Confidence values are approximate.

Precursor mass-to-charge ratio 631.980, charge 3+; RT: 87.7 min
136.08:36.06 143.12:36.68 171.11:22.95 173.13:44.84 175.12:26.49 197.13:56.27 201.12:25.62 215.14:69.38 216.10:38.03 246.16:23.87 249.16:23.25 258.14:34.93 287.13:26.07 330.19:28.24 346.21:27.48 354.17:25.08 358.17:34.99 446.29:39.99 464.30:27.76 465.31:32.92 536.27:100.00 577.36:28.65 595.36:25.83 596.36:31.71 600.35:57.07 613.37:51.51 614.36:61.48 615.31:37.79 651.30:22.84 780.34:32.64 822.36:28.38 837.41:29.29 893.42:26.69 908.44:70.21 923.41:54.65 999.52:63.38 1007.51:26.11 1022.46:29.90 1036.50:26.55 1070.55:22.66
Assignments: {"175.12": "y1+ +R", "246.16": "y2+ +A", "999.52": "y10+", "1070.55": "y11+ +A", "171.11": "b2+ +AV", "143.12": "a2+"}
Suggested sequence: AVVADAC[+57.0215]HAPTPTNAATAR
Reliability: highly likely, 90%
Mods: carbamidomethylation on C7
Formula: C78H128N26O27S
Calculated mass: 1892.9163 Da
Explained intensity: 13%
Bonds covered: 5 of 18
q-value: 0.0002
Source protein: Acyl-CoA dehydrogenase IpdE2 (ipdE2, I6YCF5)
Position in protein: 239-257
Observed mass: 1892.918 Da
Residues whose order the peaks leave open: A1-V2, V3-H8, P10-T17
Another precursor seems to contribute: EIELEDPYEK, 2+, precursor 632.80. Ions: y4+ 536.27, y5+ 651.30, y6+ 780.34, y7+ 893.42, y8+ 1022.46

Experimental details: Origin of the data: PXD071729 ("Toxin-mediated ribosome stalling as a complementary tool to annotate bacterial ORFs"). The sample derives from Mycobacterium tuberculosis H37Rv. Digested with trypsin. Run on Orbitrap Eclipse.